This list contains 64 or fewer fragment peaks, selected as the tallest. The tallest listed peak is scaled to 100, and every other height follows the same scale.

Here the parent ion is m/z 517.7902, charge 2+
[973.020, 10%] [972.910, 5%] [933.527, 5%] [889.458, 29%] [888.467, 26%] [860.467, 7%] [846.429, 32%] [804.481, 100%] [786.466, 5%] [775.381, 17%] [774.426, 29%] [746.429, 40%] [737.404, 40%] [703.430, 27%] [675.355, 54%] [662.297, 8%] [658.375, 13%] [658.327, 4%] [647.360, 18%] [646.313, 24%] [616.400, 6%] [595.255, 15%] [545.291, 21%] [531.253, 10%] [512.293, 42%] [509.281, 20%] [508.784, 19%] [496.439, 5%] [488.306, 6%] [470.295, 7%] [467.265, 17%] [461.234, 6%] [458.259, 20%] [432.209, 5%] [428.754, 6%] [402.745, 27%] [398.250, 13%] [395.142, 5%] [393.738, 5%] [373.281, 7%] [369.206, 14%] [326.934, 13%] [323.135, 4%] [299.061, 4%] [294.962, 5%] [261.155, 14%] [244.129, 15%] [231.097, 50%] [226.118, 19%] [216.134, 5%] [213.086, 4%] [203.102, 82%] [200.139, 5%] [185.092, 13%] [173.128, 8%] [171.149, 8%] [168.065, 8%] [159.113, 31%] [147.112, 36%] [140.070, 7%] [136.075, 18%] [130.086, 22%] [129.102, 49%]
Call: TETSKDLIK
Match confidence: 0.99
Mods: none
Molecular formula: C44H79N11O17
Theoretical neutral mass: 1033.5655 Da
Explained intensity: 50%
Bond coverage: 8 of 8
Source protein: Dynein heavy chain (SS50377_18281, V6LE55)
Species: Spironucleus salmonicida
Precursor neutral mass: 1033.566 Da
Residues whose order the peaks leave open: none
Fragment matches:
[973.020, 10%][?] [972.910, 5%][?] [933.527, 5%][y8+] [889.458, 29%][?] [888.467, 26%][b8+] [860.467, 7%][a8+] [846.429, 32%][?] [804.481, 100%][y7+] [786.466, 5%][y7-H2O+] [775.381, 17%][b7+] [774.426, 29%][?] [746.429, 40%][?] [737.404, 40%][?] [703.430, 27%][y6+] [675.355, 54%][?] [662.297, 8%][b6+] [658.375, 13%][?] [658.327, 4%][?] [647.360, 18%][?] [646.313, 24%][?] [616.400, 6%][y5+] [595.255, 15%][?] [545.291, 21%][?] [531.253, 10%][?] [512.293, 42%][?] [509.281, 20%][precursor-H2O++ M+1] [508.784, 19%][precursor-H2O++] [496.439, 5%][?] [488.306, 6%][y4+] [470.295, 7%][y4-H2O+] [467.265, 17%][y8++] [461.234, 6%][?] [458.259, 20%][y8-H2O++] [432.209, 5%][int. TSKD] [428.754, 6%][?] [402.745, 27%][y7++] [398.250, 13%][?] [395.142, 5%][?] [393.738, 5%][y7-H2O++] [373.281, 7%][y3+] [369.206, 14%][?] [326.934, 13%][?] [323.135, 4%][b6-NH3++] [299.061, 4%][?] [294.962, 5%][?] [261.155, 14%][?] [244.129, 15%][int. KD] [231.097, 50%][b2+] [226.118, 19%][?] [216.134, 5%][int. SK] [213.086, 4%][b2-H2O+] [203.102, 82%][a2+] [200.139, 5%][?] [185.092, 13%][?] [173.128, 8%][?] [171.149, 8%][?] [168.065, 8%][?] [159.113, 31%][?] [147.112, 36%][y1+] [140.070, 7%][?] [136.075, 18%][?] [130.086, 22%][y1-NH3+] [129.102, 49%][y1-H2O+]

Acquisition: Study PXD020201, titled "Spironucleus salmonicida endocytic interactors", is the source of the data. Organism(s): Spironucleus salmonicida. Sample conditions: extract: native anti-HA co-immunoprecipitation eluate. Proteolytic enzyme: trypsin. The mass spectrometer was Orbitrap Fusion Lumos.